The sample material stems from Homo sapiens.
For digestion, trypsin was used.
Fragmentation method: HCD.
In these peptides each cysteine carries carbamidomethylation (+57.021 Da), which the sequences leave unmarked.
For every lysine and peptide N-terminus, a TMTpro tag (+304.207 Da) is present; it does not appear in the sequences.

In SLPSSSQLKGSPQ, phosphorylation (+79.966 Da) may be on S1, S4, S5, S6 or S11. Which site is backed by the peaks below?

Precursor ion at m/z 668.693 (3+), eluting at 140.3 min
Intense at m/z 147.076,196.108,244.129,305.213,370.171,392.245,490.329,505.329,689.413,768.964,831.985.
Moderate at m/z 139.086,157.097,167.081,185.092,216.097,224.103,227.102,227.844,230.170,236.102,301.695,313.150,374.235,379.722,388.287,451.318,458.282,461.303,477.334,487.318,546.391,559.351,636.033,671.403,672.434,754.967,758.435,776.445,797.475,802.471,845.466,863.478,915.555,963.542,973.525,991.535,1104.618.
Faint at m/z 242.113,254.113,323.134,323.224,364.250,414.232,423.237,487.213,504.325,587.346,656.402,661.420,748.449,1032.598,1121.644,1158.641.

Evidence: b_9²⁺ at 768.964, b_6 at 863.478 and b_7 at 991.535. Fits S11. Does not fit S6. A fit to b_9²⁺ at 768.964, b_5 at 776.445 and b_7 at 991.535 is obtained with S11 and not with S5. On the basis of b_4 at 689.413, b_9²⁺ at 768.964 and b_7 at 991.535, the site that fits is S11, not S4. The site is S11, that is, SLPSSSQLKGS(ph)PQ.

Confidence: confident
Fragment annotation: y_1 at 147.076, internal PS-CO at 157.097, internal PS-H2O at 167.081, internal PS at 185.092, internal SQ at 216.097, y_2-NH3 at 227.102, y_2 at 244.129, cleaved tag at 305.213, y_3-H3PO4 at 313.150, a_1 at 364.250, y_4-H3PO4 at 370.171, b_1 at 392.245, y_6-H3PO4²⁺ at 458.282, a_2 at 477.334, internal PSSSQ at 487.213, b_2-H2O at 487.318, internal KG at 490.329, b_2 at 505.329, internal LK at 546.391, precursor-H3PO4³⁺ at 636.033, a_4 at 661.420, b_4-H2O at 671.403, b_4 at 689.413, a_5 at 748.449, b_5-H2O at 758.435, b_9²⁺ at 768.964, b_5 at 776.445, b_10²⁺ at 797.475, y_5-H3PO4 at 802.471, b_11-H3PO4²⁺ at 831.985, b_6-H2O at 845.466, b_6 at 863.478, y_6-H3PO4 at 915.555, a_7 at 963.542, b_7-H2O at 973.525, b_7 at 991.535, b_8 at 1104.618